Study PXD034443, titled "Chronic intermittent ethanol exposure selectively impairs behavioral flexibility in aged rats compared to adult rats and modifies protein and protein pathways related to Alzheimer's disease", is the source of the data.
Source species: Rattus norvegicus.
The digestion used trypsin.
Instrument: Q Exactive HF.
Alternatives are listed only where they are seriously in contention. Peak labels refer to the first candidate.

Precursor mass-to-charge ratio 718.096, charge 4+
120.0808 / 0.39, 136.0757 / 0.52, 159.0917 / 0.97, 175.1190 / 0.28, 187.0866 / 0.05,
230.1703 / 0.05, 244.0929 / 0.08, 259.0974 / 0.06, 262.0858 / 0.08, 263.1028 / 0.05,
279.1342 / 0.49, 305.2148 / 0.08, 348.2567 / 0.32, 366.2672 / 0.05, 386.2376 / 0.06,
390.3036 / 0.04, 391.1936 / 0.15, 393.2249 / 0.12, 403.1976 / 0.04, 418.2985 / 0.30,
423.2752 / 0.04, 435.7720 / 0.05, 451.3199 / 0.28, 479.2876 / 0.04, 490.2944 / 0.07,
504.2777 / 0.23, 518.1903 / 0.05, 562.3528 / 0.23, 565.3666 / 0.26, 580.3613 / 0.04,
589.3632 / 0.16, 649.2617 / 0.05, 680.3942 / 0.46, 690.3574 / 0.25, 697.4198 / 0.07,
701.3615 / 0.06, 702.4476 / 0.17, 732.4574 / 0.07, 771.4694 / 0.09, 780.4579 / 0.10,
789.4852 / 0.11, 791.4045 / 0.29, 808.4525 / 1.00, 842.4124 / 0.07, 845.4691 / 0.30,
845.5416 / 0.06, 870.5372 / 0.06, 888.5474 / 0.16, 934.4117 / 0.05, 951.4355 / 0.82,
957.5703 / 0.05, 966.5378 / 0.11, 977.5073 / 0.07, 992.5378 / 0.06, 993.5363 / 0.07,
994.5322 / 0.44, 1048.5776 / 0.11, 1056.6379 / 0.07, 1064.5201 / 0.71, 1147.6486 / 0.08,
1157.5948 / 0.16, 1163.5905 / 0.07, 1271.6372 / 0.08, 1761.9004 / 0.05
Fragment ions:
120.08: immonium F
136.08: immonium Y
159.09: immonium W
175.12: y1
244.09: internal-DQ
262.09: internal-M(ox)N
263.10: internal-FD
305.21: whole tag
390.30: a1
391.19: y3
418.30: b1
504.28: y4
565.37: b2
680.39: b3
690.36: y5
780.46: a4
791.40: y6
808.45: b4
934.41: y7-NH3
951.44: y7
966.54: a5
977.51: b5-NH3
994.53: b5
1064.52: y8
1157.59: b6
1163.59: y9
1271.64: b7
Top hit: (tmtpro)-LFDQWYNSSM(ox)NVIC(cam)TWLTDR
Confidence in the match: secure, 99%
Modifications: a TMTpro tag on the N-terminus, oxidation on M10 and carbamidomethylation on C14
Elemental formula: C122[13C]7H190N30[15N]2O38S2
Matched intensity: 67%
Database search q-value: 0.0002
Protein match: Calcium-dependent secretion activator 1 (Cadps, Q62717)
Protein positions: 1193-1212
Measured neutral mass: 2868.355 Da
Order not shown by the fragments: S8-N11, T18-D19